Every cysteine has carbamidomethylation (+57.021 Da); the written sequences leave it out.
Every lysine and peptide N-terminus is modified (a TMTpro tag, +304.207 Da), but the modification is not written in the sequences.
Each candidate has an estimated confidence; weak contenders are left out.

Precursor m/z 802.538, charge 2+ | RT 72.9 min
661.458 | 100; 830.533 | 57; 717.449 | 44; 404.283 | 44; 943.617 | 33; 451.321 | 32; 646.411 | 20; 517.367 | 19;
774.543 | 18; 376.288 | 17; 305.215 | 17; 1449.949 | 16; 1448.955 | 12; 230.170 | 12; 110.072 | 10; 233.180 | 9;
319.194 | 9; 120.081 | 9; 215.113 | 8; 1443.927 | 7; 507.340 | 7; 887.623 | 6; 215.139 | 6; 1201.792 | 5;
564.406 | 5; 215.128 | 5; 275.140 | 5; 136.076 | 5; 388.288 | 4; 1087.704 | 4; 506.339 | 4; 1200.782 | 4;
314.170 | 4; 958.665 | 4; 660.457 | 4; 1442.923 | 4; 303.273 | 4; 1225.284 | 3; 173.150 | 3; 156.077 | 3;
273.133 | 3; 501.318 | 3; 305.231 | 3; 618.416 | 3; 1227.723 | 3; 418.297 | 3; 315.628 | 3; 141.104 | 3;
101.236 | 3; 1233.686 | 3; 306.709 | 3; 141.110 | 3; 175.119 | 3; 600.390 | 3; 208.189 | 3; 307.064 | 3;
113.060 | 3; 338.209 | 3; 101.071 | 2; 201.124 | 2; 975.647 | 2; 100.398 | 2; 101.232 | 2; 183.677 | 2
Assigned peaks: y1 451.321, y2 564.406, y3 661.458, y4 774.543, y5 887.623, y6 958.665, y7 1087.704, y8 1200.782, b1 404.283, b2 517.367, b3 646.411, b4 717.449, b5 830.533, b6 943.617, a1 376.288, a3 618.416, int LEA 314.170, cleaved tag 305.215, y8 M+1 1201.792
Proposed sequence: VLEALLPLK
Match confidence: confident
Could also be: none close
PTMs: only the fixed ones
Formula: C64[13C]14H136N12[15N]4O18
Monoisotopic mass: 1603.0570 Da
Backbone bonds with an ion: 8 of 8
Protein: Fatty acid synthase (FASN, P49327)
Residues: 2383-2391
Neutral mass: 1603.061 Da

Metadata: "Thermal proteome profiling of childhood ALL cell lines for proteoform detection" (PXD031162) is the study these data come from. Sampled organism(s): Homo sapiens. Sample conditions: material: cells; health: childhood B cell precursor acute lymphoblastic leukemia; extract: soluble protein after heat treatment; fraction: 55. Enzymatic digestion was performed using trypsin. The mass spectrometer used was Q Exactive HF, with HCD as the fragmentation method.